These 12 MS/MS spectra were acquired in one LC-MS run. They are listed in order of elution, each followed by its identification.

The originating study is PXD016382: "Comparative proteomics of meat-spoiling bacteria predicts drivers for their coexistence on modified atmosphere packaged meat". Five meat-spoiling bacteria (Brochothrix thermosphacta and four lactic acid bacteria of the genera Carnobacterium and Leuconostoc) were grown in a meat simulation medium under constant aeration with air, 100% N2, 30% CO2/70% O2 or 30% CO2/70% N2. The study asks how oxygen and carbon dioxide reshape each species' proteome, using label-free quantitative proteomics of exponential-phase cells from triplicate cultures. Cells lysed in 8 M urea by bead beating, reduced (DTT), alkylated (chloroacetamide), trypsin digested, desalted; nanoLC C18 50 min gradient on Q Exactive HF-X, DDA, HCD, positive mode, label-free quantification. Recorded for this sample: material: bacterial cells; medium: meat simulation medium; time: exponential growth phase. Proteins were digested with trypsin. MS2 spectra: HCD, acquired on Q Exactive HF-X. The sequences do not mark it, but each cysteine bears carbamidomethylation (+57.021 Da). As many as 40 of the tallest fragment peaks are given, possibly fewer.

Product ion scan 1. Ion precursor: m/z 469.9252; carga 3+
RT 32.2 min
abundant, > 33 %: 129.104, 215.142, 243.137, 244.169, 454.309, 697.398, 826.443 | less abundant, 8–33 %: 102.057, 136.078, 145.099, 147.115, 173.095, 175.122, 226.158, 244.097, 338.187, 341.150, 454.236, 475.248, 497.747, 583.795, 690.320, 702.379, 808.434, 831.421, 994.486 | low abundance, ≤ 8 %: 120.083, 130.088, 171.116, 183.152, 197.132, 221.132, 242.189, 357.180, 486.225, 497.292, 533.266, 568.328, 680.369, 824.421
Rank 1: LKTAYENLHYR
Estimated probability: 90%
Not ruled out: -
Share of listed intensity explained: 17% | Bond coverage: 8 of 10 | Observed mass: 1406.754 Da
Peak assignments: immonium E (102.057); immonium Y (136.078); y1 (175.122); b2 (242.189); y2 (338.187); y3 (475.248); y7^2 (497.747); y8^2 (533.266); y9^2 (583.795); y5 (702.379); y6 (831.421); y7 (994.486)
Apparently also in the isolation window: LENEPIPK (2+), giving y1 (147.115); b2 (243.137); y2 (244.169); b3 (357.180); y4 (454.309); b4 (486.225); y6 (697.398); y7 (826.443)

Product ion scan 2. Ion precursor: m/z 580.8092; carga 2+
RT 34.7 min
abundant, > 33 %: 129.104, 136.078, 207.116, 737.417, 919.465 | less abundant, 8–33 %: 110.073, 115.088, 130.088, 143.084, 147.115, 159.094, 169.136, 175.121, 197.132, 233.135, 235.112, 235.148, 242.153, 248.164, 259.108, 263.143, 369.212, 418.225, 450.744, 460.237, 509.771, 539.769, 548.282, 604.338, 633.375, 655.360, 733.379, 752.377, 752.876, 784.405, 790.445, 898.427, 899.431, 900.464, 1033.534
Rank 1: AAVWEDVKDK
Estimated probability: 99%
Not ruled out: -
Share of listed intensity explained: 31% | Bond coverage: 5 of 9 | Observed mass: 1159.604 Da
Peak assignments: a2 (115.088); y1-H2O (129.104); y1-NH3 (130.088); b2 (143.084); y1 (147.115); immonium W (159.094); b3 (242.153); y7^2 (460.237); y8^2 (509.771); y5 (604.338); y6 (733.379); y7 (919.465)

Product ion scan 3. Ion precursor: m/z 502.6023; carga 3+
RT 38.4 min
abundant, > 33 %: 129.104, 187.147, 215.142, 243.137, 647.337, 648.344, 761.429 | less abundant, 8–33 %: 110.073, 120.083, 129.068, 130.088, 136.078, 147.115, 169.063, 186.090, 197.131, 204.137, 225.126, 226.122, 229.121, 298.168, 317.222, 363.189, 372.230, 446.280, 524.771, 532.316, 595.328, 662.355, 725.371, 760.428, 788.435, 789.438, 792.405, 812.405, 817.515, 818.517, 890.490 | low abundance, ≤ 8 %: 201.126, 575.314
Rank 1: DKTIHVSPGNYFK
Estimated probability: 90%
Not ruled out: -
Share of listed intensity explained: 28% | Bond coverage: 5 of 12 | Observed mass: 1504.785 Da
Peak assignments: immonium H (110.073); immonium F (120.083); y1-H2O (129.104); y1-NH3 (130.088); immonium Y (136.078); y1 (147.115); b2-H2O (226.122); b5^2 (298.168); y6^2 (363.189); y9^2 (524.771); b5 (595.328); y6 (725.371); y7 (812.405)

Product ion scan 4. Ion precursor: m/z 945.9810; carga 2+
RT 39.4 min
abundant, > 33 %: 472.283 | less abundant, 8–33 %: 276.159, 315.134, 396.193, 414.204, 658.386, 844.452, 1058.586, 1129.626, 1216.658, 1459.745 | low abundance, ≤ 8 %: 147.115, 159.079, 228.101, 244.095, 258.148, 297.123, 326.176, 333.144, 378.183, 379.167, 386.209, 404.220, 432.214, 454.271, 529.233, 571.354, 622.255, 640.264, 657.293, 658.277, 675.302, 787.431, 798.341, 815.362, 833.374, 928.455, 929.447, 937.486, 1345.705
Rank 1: GTSSVNESAITGESVPVEK
Estimated probability: 99%
Not ruled out: -
Share of listed intensity explained: 87% | Bond coverage: 14 of 18 | Observed mass: 1889.947 Da
Peak assignments: y1 (147.115); b2 (159.079); b3-H2O (228.101); int NE (244.095); y2-H2O (258.148); y2 (276.159); b4-H2O (315.134); int PVE (326.176); b4 (333.144); a5 (404.220); b5-H2O (414.204); b5 (432.214); y4-H2O (454.271); y4 (472.283); b6-NH3 (529.233); y5 (571.354); b7-H2O (657.293); b7-NH3 (658.277); y6 (658.386); b7 (675.302); y7 (787.431); b9-H2O (815.362); b9 (833.374); y8 (844.452); b10-H2O (928.455); y10 (1058.586); y11 (1129.626); y12 (1216.658); y13 (1345.705); y14 (1459.745)

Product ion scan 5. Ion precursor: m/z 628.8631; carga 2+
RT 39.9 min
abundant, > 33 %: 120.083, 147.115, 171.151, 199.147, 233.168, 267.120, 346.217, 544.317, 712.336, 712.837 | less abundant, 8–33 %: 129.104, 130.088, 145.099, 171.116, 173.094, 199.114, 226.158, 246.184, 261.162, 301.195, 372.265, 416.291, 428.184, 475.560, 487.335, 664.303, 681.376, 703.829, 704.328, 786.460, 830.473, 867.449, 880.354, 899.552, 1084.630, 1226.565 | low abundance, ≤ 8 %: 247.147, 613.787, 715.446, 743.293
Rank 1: TAGGAIWLDPKK
Estimated probability: 90%
Not ruled out: -
Share of listed intensity explained: 20% | Bond coverage: 5 of 11 | Observed mass: 1255.712 Da
Peak assignments: y1-H2O (129.104); y1-NH3 (130.088); a2 (145.099); y1 (147.115); b2 (173.094); y3 (372.265); y6 (786.460); b9-H2O (867.449); y7 (899.552); y10 (1084.630)

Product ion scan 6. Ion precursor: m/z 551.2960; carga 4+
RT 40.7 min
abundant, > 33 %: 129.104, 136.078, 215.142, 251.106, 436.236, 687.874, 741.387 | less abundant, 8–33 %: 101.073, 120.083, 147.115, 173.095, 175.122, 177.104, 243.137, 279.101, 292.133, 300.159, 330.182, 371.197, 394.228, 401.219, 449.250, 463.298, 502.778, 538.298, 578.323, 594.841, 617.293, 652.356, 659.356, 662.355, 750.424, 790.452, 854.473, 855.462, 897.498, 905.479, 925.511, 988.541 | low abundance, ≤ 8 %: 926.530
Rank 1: IEATTNKEVYQALYDTSKK
Estimated probability: 90%
Not ruled out: -
Share of listed intensity explained: 35% | Bond coverage: 7 of 18 | Observed mass: 2201.155 Da
Peak assignments: immonium Q (101.073); y1-H2O (129.104); immonium Y (136.078); y1 (147.115); a2 (215.142); b2 (243.137); y6^2 (371.197); y4 (463.298); y5 (578.323); y6 (741.387); y7 (854.473); y8 (925.511)

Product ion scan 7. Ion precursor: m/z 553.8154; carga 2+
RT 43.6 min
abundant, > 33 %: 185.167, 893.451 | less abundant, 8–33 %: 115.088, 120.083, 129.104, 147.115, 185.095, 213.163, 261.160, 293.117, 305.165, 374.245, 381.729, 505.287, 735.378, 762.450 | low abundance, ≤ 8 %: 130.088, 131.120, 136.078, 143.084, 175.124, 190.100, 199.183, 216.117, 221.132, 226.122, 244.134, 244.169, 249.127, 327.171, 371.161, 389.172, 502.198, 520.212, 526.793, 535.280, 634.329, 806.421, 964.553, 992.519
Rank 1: AATTPIEYLK
Estimated probability: 90%
Not ruled out: -
Share of listed intensity explained: 23% | Bond coverage: 4 of 9 | Observed mass: 1105.616 Da
Peak assignments: a2 (115.088); y1-H2O (129.104); y1-NH3 (130.088); immonium Y (136.078); b2 (143.084); y1 (147.115); b3-H2O (226.122); b3 (244.134); b4-H2O (327.171); y6^2 (381.729); y4-NH3 (535.280); y6 (762.450); y8 (964.553)

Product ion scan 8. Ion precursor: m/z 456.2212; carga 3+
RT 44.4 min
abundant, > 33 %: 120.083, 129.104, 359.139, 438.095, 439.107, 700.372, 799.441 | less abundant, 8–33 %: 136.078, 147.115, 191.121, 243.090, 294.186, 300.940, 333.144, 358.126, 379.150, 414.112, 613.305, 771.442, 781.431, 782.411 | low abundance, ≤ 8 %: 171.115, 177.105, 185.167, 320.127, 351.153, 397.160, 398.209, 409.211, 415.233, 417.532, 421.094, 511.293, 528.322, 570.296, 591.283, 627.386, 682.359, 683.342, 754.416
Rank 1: AFKEDYGFDFK
Estimated probability: 99%
Not ruled out: -
Share of listed intensity explained: 23% | Bond coverage: 5 of 10 | Observed mass: 1365.642 Da
Peak assignments: immonium F (120.083); y1-H2O (129.104); immonium Y (136.078); y1 (147.115); a2 (191.121); y2 (294.186); y3 (409.211); b5 (591.283); y5 (613.305)

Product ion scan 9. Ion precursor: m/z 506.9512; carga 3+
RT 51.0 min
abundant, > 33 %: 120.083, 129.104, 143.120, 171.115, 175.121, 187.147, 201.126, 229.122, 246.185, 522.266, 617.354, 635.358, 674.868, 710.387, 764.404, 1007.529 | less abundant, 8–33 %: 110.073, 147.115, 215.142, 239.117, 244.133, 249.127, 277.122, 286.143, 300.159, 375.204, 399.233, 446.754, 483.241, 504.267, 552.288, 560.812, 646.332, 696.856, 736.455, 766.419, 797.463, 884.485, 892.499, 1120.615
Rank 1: VADLLDKEIFAER
Estimated probability: 99%
Not ruled out: -
Share of listed intensity explained: 67% | Bond coverage: 10 of 12 | Observed mass: 1517.832 Da
Peak assignments: immonium F (120.083); a2 (143.120); b2 (171.115); y1 (175.121); int DL-CO (201.126); int DL (229.122); int DK (244.133); b3 (286.143); int ADL (300.159); y3 (375.204); b4 (399.233); y7^2 (446.754); y8^2 (504.267); y9^2 (560.812); y10^2 (617.354); y5 (635.358); y11^2 (674.868); y12^2 (710.387); y6 (764.404); b8 (884.485); y7 (892.499); y8 (1007.529); y9 (1120.615)

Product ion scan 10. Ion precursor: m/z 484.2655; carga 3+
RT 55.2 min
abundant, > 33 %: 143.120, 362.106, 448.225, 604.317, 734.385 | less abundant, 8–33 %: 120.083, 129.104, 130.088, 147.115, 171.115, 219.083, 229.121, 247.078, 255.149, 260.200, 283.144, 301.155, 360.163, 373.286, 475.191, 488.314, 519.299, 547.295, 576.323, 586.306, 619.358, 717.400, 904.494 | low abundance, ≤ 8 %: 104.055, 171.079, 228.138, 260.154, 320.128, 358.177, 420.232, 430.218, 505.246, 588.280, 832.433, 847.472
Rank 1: KGDFVGIDMDLLK
Estimated probability: 99%
Not ruled out: -
Share of listed intensity explained: 94% | Bond coverage: 10 of 12 | Observed mass: 1449.775 Da
Peak assignments: immonium M (104.055); immonium F (120.083); y1-H2O (129.104); y1-NH3 (130.088); int GI-CO (143.120); y1 (147.115); int GI (171.115); int DM-CO (219.083); int ID (229.121); int DM (247.078); y2 (260.200); b3-H2O (283.144); b3 (301.155); int GDF (320.128); int IDM (360.163); int DMD (362.106); y3 (373.286); a4 (420.232); b4-H2O (430.218); b4 (448.225); int IDMD (475.191); y4 (488.314); a5 (519.299); b5 (547.295); a6 (576.323); b6-H2O (586.306); b6 (604.317); y5 (619.358); b7 (717.400); y6 (734.385); b8 (832.433); y7 (847.472); y8 (904.494)

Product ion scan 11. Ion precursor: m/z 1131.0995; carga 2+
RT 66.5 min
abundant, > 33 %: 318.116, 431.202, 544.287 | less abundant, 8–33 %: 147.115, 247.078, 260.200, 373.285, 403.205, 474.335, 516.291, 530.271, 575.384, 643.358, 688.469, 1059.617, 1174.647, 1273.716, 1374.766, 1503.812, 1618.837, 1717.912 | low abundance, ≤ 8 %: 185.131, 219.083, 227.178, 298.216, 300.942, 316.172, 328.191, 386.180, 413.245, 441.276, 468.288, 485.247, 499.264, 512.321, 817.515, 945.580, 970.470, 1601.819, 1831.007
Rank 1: DMALLVDETVDNQELTTLIK
Estimated probability: 99%
Not ruled out: -
Share of listed intensity explained: 93% | Bond coverage: 18 of 19 | Observed mass: 2260.184 Da
Peak assignments: y1 (147.115); int AL (185.131); a2 (219.083); int LL (227.178); b2 (247.078); y2 (260.200); int ALL (298.216); int MAL (316.172); b3 (318.116); int LVD (328.191); y3 (373.285); a4 (403.205); b4 (431.202); int LLVD (441.276); y4 (474.335); a5 (516.291); b5 (544.287); y5 (575.384); b6 (643.358); y6 (688.469); y7 (817.515); y8 (945.580); b9-H2O (970.470); y9 (1059.617); y10 (1174.647); y11 (1273.716); y12 (1374.766); y13 (1503.812); y14-NH3 (1601.819); y14 (1618.837); y15 (1717.912); y16 (1831.007)

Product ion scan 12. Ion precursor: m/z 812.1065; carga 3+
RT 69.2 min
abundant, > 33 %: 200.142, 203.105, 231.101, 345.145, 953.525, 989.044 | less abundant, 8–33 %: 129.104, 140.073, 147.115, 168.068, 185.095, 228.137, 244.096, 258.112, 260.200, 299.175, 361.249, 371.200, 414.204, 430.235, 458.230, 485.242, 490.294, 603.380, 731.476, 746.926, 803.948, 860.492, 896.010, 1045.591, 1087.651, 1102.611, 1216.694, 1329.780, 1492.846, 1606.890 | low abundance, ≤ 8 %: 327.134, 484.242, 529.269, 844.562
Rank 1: TENLADAINYIENELKIETLK
Estimated probability: 99%
Not ruled out: -
Share of listed intensity explained: 94% | Bond coverage: 18 of 20 | Observed mass: 2433.298 Da
Peak assignments: y1-H2O (129.104); y1 (147.115); int NL-CO (200.142); a2 (203.105); int NL (228.137); b2 (231.101); int EN (244.096); int ADA (258.112); y2 (260.200); int NLA (299.175); b3-H2O (327.134); b3 (345.145); y3 (361.249); int LADA (371.200); int NLAD (414.204); a4 (430.235); b4 (458.230); y4 (490.294); b5 (529.269); y5 (603.380); y6 (731.476); y12^2 (746.926); y13^2 (803.948); y7 (844.562); y14^2 (860.492); y15^2 (896.010); y16^2 (953.525); y17^2 (989.044); y18^2 (1045.591); y9 (1087.651); y19^2 (1102.611); y10 (1216.694); y11 (1329.780); y12 (1492.846); y13 (1606.890)